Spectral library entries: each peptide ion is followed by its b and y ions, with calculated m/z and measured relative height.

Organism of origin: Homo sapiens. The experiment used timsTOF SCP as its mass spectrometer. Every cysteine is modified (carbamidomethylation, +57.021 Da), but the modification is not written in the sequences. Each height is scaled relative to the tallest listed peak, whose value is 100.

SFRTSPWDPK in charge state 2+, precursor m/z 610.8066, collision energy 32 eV
244.166 70 y2
391.209 100 b3
492.257 61 b4
579.289 80 b5
642.325 78 y5
977.448 51 b8

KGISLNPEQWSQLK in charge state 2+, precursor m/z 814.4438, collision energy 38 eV
299.208 85 b3
386.240 48 b4
388.255 100 y3
475.287 30 y4
499.324 63 b5
613.367 43 b6
661.367 50 y5
710.420 50 b7
839.462 69 b8
967.521 61 b9
1015.521 50 y8
1129.564 43 y9
1153.600 17 b10

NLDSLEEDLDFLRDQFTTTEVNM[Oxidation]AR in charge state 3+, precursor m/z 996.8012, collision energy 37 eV
228.134 18 b2
246.156 65 y2
343.161 48 b3
430.193 79 b4
507.234 57 y4
543.277 55 b5
593.282 67 y10^2
606.303 53 y5
672.320 55 b6
714.825 82 y12^2
735.345 13 y6
792.875 81 y13^2
801.362 50 b7
836.393 69 y7
838.394 28 b14^2
849.417 100 y14^2
902.423 66 b15^2
937.441 41 y8
975.958 51 b16^2
980.465 72 y16^2
1038.488 37 y9
1094.521 46 y18^2
1159.042 37 y19^2
1185.557 55 y10
1192.050 52 b20^2
1223.563 50 y20^2
1323.621 42 y22^2
1381.135 37 y23^2

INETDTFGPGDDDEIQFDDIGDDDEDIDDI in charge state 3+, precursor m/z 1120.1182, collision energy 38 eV
247.129 97 y2
362.156 39 y3
573.251 48 b5
590.267 80 y5
674.299 69 b6
719.309 52 y6
821.368 39 b7
878.389 30 b8
1121.412 100 y10
1147.490 55 b11
1262.517 51 b12

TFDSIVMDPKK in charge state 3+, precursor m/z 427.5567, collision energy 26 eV
249.123 38 b2
275.208 30 y2
359.202 45 y6^2
364.150 18 b3
372.261 100 y3
451.182 37 b4
459.260 24 y8^2
487.287 36 y4
516.773 35 y9^2
564.266 22 b5
590.308 21 y10^2
618.328 76 y5
663.335 5 b6
717.396 46 y6
830.480 18 y7
917.512 20 y8

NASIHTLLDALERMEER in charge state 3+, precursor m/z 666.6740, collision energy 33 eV
386.203 76 b4
564.245 83 y4
624.310 59 b6
687.856 91 y11^2
738.380 100 y12^2
906.967 63 y15^2

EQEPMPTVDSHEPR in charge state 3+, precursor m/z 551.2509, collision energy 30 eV
258.108 11 b2
272.172 22 y2
387.151 20 b3
401.214 20 y3
420.204 24 y7^2
470.728 30 y8^2
484.204 4 b4
519.254 100 y9^2
538.273 26 y4
584.774 46 y10^2
625.305 33 y5
633.301 28 y11^2
697.822 21 y12^2
740.332 12 y6
761.851 19 y13^2
813.345 20 b7
839.401 23 y7
940.448 17 y8
1037.501 13 y9
1168.542 19 y10

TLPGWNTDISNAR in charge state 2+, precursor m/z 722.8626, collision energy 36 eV
246.156 43 y2
447.231 76 y4
555.293 96 b5
560.315 53 y5
675.342 44 y6
776.390 43 y7
890.433 58 y8
1076.512 60 y9
1133.533 100 y10
1230.586 38 y11

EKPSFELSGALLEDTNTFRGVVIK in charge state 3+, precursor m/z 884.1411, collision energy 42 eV
355.198 66 b3
567.835 100 y10^2
580.303 82 b11^2
589.298 92 b5
718.341 42 b6
910.499 74 y17^2
919.572 35 y8
967.041 66 y18^2
1046.515 60 b10
1068.534 82 b19^2
1105.097 26 y20^2

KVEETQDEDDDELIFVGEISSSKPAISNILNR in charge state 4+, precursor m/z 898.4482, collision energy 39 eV
480.219 13 b8^2
486.256 47 b4
650.373 50 y12^2
652.760 100 b11^2
693.889 70 y13^2
715.362 37 b6
717.281 12 b12^2
773.823 53 b13^2
830.365 48 b14^2
843.463 74 y16^2
892.997 85 y17^2
966.531 35 y18^2
1074.459 43 b9

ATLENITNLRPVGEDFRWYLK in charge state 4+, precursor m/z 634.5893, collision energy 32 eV
456.758 62 y6^2
529.262 64 b5
705.364 98 y11^2
912.509 81 y6
947.502 100 y15^2
1027.536 84 y7
1061.066 8 y17^2
1125.587 79 y18^2

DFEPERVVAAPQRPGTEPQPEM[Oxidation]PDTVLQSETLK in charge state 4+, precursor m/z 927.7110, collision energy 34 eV
361.245 75 y3
557.780 48 b10^2
615.832 59 y11^2
689.350 67 y12^2
705.378 56 y6
748.386 49 b13^2
802.398 94 y14^2
818.462 33 y7
866.427 100 y15^2
875.947 45 b16^2
914.953 49 y16^2
917.530 40 y8
940.469 60 b17^2
988.995 43 b18^2
1018.578 14 y9
1043.516 30 b9
1053.024 42 b19^2
1133.605 47 y10
1166.072 52 b21^2
1230.658 30 y11
1297.642 28 y23^2

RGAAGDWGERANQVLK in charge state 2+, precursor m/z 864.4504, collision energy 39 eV
285.167 20 b3
413.226 64 b5
528.253 100 b6
601.367 58 y5
771.353 29 b8
900.396 34 b9
1200.648 43 y10

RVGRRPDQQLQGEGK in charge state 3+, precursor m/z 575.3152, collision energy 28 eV
390.198 57 y4
419.244 100 b7^2
469.299 58 b4
547.302 74 b9^2
667.874 63 b11^2
696.384 67 b12^2
760.906 88 b13^2
784.419 48 y14^2
789.416 67 b14^2
887.458 80 y8
1099.538 35 y10